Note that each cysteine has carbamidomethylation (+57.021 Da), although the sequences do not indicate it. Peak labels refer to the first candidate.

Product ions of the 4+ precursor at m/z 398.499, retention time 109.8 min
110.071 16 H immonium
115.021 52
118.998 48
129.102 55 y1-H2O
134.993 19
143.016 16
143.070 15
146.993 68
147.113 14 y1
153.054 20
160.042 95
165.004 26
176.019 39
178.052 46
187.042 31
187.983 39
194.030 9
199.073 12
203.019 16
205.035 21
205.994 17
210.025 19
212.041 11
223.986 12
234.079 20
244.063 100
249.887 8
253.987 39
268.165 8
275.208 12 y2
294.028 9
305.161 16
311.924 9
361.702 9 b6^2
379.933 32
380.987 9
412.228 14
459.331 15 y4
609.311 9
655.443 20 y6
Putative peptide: IPNFLHLTPVAIKK
Estimated probability: 90%
Modifications: none; Formula: C77H127N19O17; Calculated mass: 1589.9657 Da; Bond coverage: 5 of 13; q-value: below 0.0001; Source protein: Small ribosomal subunit protein mS35 (MRPS35, P82673); Protein positions: 108-121; Protein's organism: Homo sapiens

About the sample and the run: Organisms in this study: Homo sapiens and Mus musculus. The peptides come from proteins digested with trypsin. Instrument: Q Exactive.